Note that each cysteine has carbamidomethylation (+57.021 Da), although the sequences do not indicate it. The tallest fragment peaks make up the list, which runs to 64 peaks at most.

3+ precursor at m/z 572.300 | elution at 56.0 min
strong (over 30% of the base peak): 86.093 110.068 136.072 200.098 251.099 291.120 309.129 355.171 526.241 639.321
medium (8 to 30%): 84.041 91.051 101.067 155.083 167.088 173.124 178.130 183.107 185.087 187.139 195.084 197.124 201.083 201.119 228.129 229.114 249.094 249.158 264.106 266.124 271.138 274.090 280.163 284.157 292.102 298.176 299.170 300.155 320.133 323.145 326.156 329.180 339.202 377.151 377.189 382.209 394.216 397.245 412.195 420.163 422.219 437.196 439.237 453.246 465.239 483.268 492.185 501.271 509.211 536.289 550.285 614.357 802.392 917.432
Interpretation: ITTVQAAIDYINGHQA
Conf.: 90%
Alternatives: none found
Share of listed intensity explained: 40%; Bonds covered: 7 of 15; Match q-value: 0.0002
Ions assigned: 86.09 = a1; 187.14 = a2; 197.12 = b2-H2O; 201.08 = y2-NH3; 271.14 = int(QAA); 298.18 = b3-H2O; 299.17 = int(VQA); 300.16 = int(AID); 309.13 = int(NGH); 323.15 = int(GHQ); 329.18 = int(TVQ); 355.17 = y3; 397.25 = b4-H2O; 412.20 = y4; 422.22 = int(INGH); 437.20 = int(NGHQ); 509.21 = y5-NH3; 526.24 = y5; 614.36 = b6; 639.32 = y6; 802.39 = y7; 917.43 = y8

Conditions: Phosphopeptide enrichment by HAMMOC (hydroxy acid-modified metal oxide chromatography) followed by LC-MS/MS; some runs analyse a precipitate fraction. For digestion, trypsin was used.